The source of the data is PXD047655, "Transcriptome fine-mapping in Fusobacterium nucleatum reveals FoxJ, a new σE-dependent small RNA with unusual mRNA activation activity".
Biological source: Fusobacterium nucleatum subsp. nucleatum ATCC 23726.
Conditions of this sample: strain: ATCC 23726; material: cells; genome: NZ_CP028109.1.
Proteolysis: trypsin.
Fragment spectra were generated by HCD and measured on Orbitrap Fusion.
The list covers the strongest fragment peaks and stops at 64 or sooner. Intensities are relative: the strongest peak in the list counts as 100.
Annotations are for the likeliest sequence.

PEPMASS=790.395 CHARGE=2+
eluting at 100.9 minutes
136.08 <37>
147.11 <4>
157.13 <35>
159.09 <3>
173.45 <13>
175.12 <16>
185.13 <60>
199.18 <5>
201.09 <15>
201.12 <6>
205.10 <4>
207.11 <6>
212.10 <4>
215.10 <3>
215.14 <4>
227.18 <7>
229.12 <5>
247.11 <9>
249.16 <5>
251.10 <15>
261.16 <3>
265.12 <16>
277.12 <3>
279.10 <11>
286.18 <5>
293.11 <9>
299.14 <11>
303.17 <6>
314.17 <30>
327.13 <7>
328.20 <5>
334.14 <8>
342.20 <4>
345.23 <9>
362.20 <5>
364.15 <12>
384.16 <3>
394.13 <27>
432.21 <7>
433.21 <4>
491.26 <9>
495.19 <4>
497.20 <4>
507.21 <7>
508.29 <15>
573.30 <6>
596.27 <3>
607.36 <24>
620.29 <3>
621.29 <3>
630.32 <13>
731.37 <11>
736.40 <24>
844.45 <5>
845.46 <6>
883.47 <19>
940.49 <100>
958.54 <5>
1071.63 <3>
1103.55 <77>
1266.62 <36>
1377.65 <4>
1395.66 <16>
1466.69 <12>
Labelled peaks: 175.12 y1 +R | 345.23 y3 +GI | 508.29 y4 +Y | 607.36 y5 +V | 736.40 y6 +E | 883.47 y7 +F | 940.49 y8 +G | 1103.55 y9 +Y | 1266.62 y10 +Y | 1395.66 y11 +E | 1466.69 y12 +A | 185.13 b2 +IA | 314.17 b3 +E | 328.20 y3-NH3 | 491.26 y4-NH3 | 1377.65 y11-H2O | 157.13 a2 | 286.18 a3 | 201.09 internal AE | 201.12 internal EV-CO | 205.10 internal GF | 229.12 internal EV | 265.12 internal EY-CO | 277.12 internal FE | 293.11 internal EY | 299.14 internal YY-CO | 327.13 internal YY | 334.14 internal GFE | 364.15 internal AEY | 384.16 internal YYG | 433.21 internal GFEV | 497.20 internal YGFE | 136.08 imm Y
Sequence: IAEYYGFEVYGIR, 99%
Modifications: none
Chemical formula: C76H106N16O21
Monoisotopic mass: 1578.7718 Da
Matched intensity: 75%
Cleavages seen: 11 of 12
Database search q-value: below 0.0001
Organism: Fusobacterium nucleatum
Precursor neutral mass: 1578.775 Da
Order taken from the database: G11-I12
Probable co-eluting peptide: DYDILLITGPNTGGK, 2+, precursor 788.92. Ions: 147.11 y1 | 261.16 y3 | 279.10 b2 | 362.20 y4 | 394.13 b3 | 507.21 b4 | 573.30 y6 | 620.29 b5 | 630.32 y7 | 731.37 y8 | 844.45 y9